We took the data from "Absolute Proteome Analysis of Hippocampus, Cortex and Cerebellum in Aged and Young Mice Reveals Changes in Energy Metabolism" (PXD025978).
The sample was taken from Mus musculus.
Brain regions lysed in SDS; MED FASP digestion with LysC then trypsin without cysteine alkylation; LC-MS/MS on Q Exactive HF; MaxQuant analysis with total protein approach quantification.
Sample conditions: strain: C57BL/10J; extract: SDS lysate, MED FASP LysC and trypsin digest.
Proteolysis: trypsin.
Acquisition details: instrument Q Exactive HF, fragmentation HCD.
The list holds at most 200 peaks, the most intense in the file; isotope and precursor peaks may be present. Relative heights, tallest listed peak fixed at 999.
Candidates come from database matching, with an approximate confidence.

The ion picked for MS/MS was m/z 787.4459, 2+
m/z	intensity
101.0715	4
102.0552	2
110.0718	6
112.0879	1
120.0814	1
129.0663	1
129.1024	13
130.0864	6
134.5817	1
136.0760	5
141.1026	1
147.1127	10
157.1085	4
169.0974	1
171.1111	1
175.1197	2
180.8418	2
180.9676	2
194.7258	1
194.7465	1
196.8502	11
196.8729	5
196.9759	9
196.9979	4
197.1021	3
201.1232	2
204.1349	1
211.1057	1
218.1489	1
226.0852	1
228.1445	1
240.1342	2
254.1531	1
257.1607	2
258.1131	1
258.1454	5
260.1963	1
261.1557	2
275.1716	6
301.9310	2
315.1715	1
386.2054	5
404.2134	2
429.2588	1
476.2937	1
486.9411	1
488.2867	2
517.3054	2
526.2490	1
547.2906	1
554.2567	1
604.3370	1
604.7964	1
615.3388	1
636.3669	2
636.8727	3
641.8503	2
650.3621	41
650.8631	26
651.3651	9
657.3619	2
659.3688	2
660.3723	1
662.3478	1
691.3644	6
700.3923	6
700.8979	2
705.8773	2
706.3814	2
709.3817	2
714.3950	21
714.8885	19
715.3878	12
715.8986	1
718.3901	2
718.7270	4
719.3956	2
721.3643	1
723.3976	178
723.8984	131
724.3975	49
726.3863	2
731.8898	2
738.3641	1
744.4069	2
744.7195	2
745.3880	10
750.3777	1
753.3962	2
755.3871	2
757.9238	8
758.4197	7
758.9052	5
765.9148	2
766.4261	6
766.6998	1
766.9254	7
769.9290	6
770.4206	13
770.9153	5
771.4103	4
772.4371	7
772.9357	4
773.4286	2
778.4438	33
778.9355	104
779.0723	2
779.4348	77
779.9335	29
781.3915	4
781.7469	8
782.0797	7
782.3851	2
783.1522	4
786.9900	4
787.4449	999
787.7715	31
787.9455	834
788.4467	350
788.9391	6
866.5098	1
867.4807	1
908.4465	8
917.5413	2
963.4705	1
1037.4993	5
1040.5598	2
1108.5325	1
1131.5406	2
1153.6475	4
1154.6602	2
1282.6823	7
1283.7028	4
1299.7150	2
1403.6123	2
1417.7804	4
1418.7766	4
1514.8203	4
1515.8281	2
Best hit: RASWRIISSIEQK, 0.99
Formula: C69H116N22O20; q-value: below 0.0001; Protein: 14-3-3 protein epsilon (Ywhae, P62259); Taxon: Mus musculus
Peaks accounted for:
m/z 147.1127: y1
m/z 275.1716: y2
m/z 404.2134: y3
m/z 517.3054: y4
m/z 604.3370: y5
m/z 691.3644: y6
m/z 917.5413: y8
m/z 1417.7804: y12
m/z 228.1445: b2
m/z 657.3619: b5
m/z 1299.7150: b11
m/z 650.3621: b11++
m/z 714.3950: b12++
m/z 129.1024: y1-H2O
m/z 130.0864: y1-NH3
m/z 257.1607: y2-H2O
m/z 258.1454: y2-NH3
m/z 386.2054: y3-H2O
m/z 700.3923: y12-H2O++
m/z 866.5098: b7-NH3
m/z 1040.5598: b9-NH3
m/z 1153.6475: b10-NH3
m/z 1282.6823: b11-NH3
m/z 641.8503: b11-NH3++
m/z 705.8773: b12-NH3++
m/z 778.4438: p-H2O++
m/z 778.9355: p-NH3++
m/z 787.4449: p++
m/z 201.1232: internal-IS
m/z 101.0715: imm. Q
m/z 102.0552: imm. E
m/z 112.0879: imm. R-NH3
m/z 650.8631: b11++ 13C
m/z 651.3651: b11++ 13C2
m/z 700.8979: y12-H2O++ 13C
m/z 706.3814: b12-NH3++ 13C
m/z 779.4348: p-NH3++ 13C
m/z 779.9335: p-NH3++ 13C2
m/z 787.9455: p++ 13C
m/z 788.4467: p++ 13C2
m/z 1154.6602: b10-NH3 13C
m/z 1418.7766: y12 13C